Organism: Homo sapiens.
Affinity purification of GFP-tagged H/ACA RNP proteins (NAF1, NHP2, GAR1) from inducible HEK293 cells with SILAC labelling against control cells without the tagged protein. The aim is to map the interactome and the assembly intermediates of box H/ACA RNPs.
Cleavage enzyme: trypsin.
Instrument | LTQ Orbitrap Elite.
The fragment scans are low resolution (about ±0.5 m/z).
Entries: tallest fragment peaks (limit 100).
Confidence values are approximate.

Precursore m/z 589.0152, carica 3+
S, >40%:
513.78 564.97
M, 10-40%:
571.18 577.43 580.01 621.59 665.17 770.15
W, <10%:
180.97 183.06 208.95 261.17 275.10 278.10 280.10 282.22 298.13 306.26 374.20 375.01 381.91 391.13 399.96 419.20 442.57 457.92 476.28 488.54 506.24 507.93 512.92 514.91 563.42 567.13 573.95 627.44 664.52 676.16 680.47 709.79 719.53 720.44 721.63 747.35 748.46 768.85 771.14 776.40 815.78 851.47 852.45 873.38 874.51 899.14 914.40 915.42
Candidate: EPPLSLTIHLTSPVVR[Label:13C(6)] (0.99)
Chemical formula: C74[13C]6H135N21O23
Error: -0.2 ppm
Bonds covered: 9 of 15
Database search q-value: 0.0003
Protein's organism: Homo sapiens
Residues the ladder does not order: E1-P2, T7-I8, H9-L10, P13-R16
Ion assignments:
419.20  b4-H2O
457.92  y8++
476.28  y4
507.93  y14-H2O+++
513.78  y14+++
563.42  y5
564.97  y10++
621.59  y11++
664.52  y6
665.17  y12++
721.63  y13++
770.15  y14++